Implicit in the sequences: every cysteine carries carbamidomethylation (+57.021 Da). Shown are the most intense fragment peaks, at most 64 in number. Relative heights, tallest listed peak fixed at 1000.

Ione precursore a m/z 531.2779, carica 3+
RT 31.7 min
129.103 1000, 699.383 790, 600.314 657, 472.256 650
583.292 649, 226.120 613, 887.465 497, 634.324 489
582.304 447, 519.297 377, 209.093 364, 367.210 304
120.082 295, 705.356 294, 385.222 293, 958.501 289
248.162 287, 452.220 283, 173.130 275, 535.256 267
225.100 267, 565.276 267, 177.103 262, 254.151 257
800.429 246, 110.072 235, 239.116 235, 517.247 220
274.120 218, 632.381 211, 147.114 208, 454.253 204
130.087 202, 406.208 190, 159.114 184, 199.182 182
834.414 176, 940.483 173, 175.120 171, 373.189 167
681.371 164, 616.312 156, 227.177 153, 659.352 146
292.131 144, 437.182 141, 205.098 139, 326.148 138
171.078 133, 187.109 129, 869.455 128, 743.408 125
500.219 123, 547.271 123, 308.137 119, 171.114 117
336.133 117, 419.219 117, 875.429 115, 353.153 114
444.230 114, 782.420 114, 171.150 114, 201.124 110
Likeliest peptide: N(deam)KGFSVASTVQSHTK
Conf.: confident
Could also be: -
PTMs: deamidation on N1
Formula: C68H110N20O24
Precursor error: +7.3 ppm
Explained intensity: 74%
Bonds covered: 10 of 14
From protein: Guanylate-binding protein 5 (GBP5, Q96PP8)
Organism: Homo sapiens
Fragment ions: y1 (147.114), y2 (248.162), y3 (385.222), y4 (472.256), y5 (600.314), y6 (699.383), y7 (800.429), y8 (887.465), y8++ (444.230), y9 (958.501), b5 (535.256), b6 (634.324), b7 (705.356), y1-H2O (129.103), y1-NH3 (130.087), y3-H2O (367.210), y5-H2O (582.304), y5-NH3 (583.292), y6-H2O (681.371), y7-H2O (782.420), y8-H2O (869.455), y9-H2O (940.483), b2-H2O (226.120), b5-H2O (517.247), b6-H2O (616.312), b9-H2O (875.429), internal SV-CO (159.114), internal VA (171.114), internal TV-CO (173.130), internal GF-CO (177.103), internal SV (187.109), internal TV (201.124), internal GF (205.098), internal SH (225.100), internal HT (239.116), internal GFS-H2O (274.120), internal GFS (292.131), internal SHT-H2O (308.137), internal SHT (326.148), immonium H (110.072), immonium F (120.082)

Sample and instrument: Species sampled: Homo sapiens. Peptides were generated by digestion with trypsin. Fragment ions were generated by HCD.